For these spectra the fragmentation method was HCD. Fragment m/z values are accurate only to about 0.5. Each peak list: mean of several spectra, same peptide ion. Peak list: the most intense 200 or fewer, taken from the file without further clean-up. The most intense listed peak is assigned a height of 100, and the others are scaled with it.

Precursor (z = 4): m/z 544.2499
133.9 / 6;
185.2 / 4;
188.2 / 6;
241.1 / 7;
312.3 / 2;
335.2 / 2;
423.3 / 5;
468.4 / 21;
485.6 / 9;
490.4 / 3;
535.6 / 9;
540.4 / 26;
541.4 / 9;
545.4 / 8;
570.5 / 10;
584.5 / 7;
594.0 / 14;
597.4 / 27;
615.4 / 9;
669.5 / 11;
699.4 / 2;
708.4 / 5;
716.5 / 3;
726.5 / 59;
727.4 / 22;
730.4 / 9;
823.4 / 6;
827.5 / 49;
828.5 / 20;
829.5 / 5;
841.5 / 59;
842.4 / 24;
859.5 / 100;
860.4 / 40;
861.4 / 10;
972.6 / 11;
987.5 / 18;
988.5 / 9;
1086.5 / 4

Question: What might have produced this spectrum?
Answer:
1. ETRVEEDINTC[+57.0215]TGEVHER: very strong

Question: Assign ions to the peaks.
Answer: 540.4 = y4 | 669.5 = y5 | 726.5 = y6 | 827.5 = y7 | 987.5 = y8 | 615.4 = b5 | 859.5 = b7 | 1086.5 = b9 | 423.3 = y3-H2O | 708.4 = y6-H2O | 468.4 = b4-H2O | 597.4 = b5-H2O | 841.5 = b7-H2O | 972.6 = b8 or y16²⁺ | 541.4 = y4 iso1 | 828.5 = y7 iso1 | 860.4 = b7 iso1 | 988.5 = y8 iso1

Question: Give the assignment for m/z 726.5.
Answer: Peak at m/z 726.5, assigned y6: the last 6 residues (GEVHER), charge 1+.

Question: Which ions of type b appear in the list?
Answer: b5, b7 and b9.

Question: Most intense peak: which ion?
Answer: What appears at m/z 859.5 is b7, namely the first 7 residues (ETRVEED), charge 1+.

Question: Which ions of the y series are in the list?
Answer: y4, y5, y6, y7 and y8.